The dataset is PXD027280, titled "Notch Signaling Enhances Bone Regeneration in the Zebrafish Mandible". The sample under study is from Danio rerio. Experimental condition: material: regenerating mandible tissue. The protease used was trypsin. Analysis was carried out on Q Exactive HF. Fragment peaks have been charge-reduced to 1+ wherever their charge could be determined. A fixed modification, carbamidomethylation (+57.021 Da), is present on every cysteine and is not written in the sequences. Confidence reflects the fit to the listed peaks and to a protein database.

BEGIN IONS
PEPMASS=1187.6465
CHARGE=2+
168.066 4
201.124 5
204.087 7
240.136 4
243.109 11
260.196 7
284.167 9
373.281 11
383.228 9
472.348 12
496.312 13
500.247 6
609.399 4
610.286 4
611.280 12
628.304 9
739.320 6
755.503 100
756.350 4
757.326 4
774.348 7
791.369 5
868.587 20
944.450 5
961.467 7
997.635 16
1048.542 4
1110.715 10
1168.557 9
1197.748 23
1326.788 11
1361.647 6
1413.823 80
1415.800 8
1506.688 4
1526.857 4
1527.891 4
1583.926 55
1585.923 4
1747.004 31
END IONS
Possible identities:
1. VSAQNQYGISESLEIPSVVIIK - 0.99
Modified residues: none
Cleavages seen: 13 of 21
From protein: Titin isoform X1 (ttn.2, A0AC58GHF7)
Position in protein: 29494-29515
Measured neutral mass: 2373.278 Da
Peak assignments:
y2 260.196
y3 373.281
y4 472.348
y7 755.503
y8 868.587
y9 997.635
y10 1110.715
y11 1197.748
y12 1326.788
y13 1413.823
y15 1583.926
y16 1747.004
b5 500.247
b6 628.304
b7 791.369
b9 961.467
b3-H2O 240.136
b6-H2O 610.286
b6-NH3 611.280
b7-NH3 774.348
b9-NH3 944.450
int(IS) 201.124
int(QN) 243.109
int(PSVV) 383.228
int(PSVVI) 496.312
int(PSVVII) 609.399